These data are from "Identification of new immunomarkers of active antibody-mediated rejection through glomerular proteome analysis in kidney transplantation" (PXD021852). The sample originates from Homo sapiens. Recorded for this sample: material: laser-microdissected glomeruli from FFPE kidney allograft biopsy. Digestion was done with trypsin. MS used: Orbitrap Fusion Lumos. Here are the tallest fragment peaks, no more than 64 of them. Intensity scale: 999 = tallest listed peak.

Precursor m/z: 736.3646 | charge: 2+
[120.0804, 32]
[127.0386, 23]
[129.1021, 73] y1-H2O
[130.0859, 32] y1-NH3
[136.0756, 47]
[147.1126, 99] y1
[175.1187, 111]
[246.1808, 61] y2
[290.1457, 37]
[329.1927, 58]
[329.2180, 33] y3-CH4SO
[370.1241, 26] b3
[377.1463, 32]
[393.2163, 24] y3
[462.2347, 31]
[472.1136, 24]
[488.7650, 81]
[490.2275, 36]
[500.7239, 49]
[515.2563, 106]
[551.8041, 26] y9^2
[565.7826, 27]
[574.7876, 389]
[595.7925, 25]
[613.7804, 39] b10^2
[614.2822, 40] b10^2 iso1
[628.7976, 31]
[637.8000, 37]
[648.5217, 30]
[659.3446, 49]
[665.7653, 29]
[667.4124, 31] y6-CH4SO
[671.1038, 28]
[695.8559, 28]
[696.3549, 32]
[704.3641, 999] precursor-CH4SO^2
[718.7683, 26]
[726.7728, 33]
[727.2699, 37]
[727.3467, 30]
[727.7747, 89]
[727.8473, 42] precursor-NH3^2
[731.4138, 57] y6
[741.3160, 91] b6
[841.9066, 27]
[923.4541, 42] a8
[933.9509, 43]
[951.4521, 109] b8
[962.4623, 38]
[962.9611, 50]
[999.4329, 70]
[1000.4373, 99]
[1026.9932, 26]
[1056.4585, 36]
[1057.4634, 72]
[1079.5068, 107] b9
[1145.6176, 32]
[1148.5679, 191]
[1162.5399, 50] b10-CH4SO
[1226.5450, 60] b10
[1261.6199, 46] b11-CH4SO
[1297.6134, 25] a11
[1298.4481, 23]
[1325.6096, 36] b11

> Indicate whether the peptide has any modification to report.
Yes, the peptide carries cyclisation to pyroglutamate on the N-terminus and oxidation on M10.

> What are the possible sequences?
[-17.0265]-QEESQRPIQM[+15.9949]VK
Assignment confidence: 99%

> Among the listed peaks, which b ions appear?
b3, b6, b8, b9, b10 and b11.